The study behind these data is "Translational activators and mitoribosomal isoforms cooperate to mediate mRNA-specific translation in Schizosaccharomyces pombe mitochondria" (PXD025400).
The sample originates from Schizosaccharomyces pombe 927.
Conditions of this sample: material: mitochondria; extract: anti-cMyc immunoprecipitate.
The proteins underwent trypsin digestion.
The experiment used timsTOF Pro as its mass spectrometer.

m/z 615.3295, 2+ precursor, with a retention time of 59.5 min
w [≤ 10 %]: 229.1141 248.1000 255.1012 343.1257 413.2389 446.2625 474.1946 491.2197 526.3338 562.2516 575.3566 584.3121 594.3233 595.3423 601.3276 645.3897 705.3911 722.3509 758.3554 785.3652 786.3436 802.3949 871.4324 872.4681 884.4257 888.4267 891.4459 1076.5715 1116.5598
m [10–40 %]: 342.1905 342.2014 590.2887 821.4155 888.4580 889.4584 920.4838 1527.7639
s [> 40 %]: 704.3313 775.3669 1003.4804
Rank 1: LIDIANVNSDR
Probability correct: 99%
Mods: none | Precursor error: +2.7 ppm | Bonds covered: 7 of 10 | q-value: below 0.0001 | From protein: Malonyl CoA-acyl carrier protein transacylase, mitochondrial (mct1, O13698) | Location: 160-170 | Protein's organism: Schizosaccharomyces pombe | Observed mass: 1228.644 Da
Ions assigned: [(491.2197, "y4"), (590.2887, "y5"), (704.3313, "y6"), (775.3669, "y7"), (888.4580, "y8"), (1003.4804, "y9"), (1116.5598, "y10"), (342.2014, "b3"), (474.1946, "y4-NH3"), (871.4324, "y8-NH3"), (413.2389, "int. IDIA"), (889.4584, "y8 M+1")]